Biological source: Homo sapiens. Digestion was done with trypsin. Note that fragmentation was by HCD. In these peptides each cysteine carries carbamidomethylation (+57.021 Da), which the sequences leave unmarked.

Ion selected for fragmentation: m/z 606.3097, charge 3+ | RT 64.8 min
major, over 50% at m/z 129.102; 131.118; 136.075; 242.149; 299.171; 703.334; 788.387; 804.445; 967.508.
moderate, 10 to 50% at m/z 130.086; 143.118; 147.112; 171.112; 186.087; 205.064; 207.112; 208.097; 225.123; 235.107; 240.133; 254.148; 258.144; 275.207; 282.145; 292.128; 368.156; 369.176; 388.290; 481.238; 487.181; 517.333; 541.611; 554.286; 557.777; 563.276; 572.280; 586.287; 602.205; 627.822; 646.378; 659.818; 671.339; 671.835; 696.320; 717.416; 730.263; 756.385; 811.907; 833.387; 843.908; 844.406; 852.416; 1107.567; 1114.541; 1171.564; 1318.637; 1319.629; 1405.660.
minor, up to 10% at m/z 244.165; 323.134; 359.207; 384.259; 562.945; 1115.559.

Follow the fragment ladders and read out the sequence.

The neutral mass calculated from the precursor m/z 606.3097 and charge 3+ is 1815.907 Da.

y series | from C-terminus | start H2O + H+ (19.018):
y1 147.112: +128.094 = K
y2 275.207: +128.095 = K
y3 388.290: +113.083 = L/I
y4 517.333: +129.043 = E
y5 646.378: +129.045 = E
y6 717.416: +71.038 = A
y7 804.445: +87.029 = S
y8 967.508: +163.063 = Y
y9 1114.541: +147.033 = M(+15.99)
y11 1318.637: +204.096 = a gap, perhaps F + G
y12 1405.660: +87.023 = S
Taking the last y ion from MH+ leaves 411.25 = a stretch of undetermined residues

The b series goes from the N-terminus, and its starting value is a proton (1.007):
b2 242.149: +241.142 = a gap, perhaps L/I + Q
b3 299.171: +57.022 = G

From b 299.171, y 1405.660 and the neutral mass: 113.09 = L/I

Combined: <241.142>GLS<204.096>M(ox)YSAEELKK. These steps give only the mass of each gap. Read L as L or I.

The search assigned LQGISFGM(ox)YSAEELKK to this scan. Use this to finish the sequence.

Gap 241.142 -> LQ (241.143)
Gap 204.096 -> FG (204.090)
Its calculated mass is 1815.908 Da, and the precursor gives 1815.907.

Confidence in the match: 99%
Assignments: y1-H2O+ = 129.102; y1-NH3+ = 130.086; Y immonium = 136.075; internal GI-CO = 143.118; y1+ = 147.112; internal GI = 171.112; internal QG = 186.087; internal GM(ox) = 205.064; internal SF-CO = 207.112; b2-NH3+ = 225.123; internal SF = 235.107; internal GIS-H2O = 240.133; b2+ = 242.149; internal GIS = 258.144; y2+ = 275.207; b3-NH3+ = 282.145; internal SFG = 292.128; b3+ = 299.171; y6++ = 359.207; y3+ = 388.290; y4+ = 517.333; y10-CH4SO++ = 554.286; y9++ = 557.777; y10++ = 586.287; y11-CH4SO++ = 627.822; y5+ = 646.378; y11++ = 659.818; y12-CH4SO++ = 671.339; y12-CH4SO++ 13C = 671.835; y12++ = 703.334; y6+ = 717.416; y14-CH4SO++ = 756.385; y14++ = 788.387; y7+ = 804.445; b8-NH3+ = 833.387; y15-NH3++ = 843.908; y15-NH3++ 13C = 844.406; y15++ = 852.416; y8+ = 967.508; y10-CH4SO+ = 1107.567; y9+ = 1114.541; y11+ = 1318.637; y11+ 13C = 1319.629; y12+ = 1405.660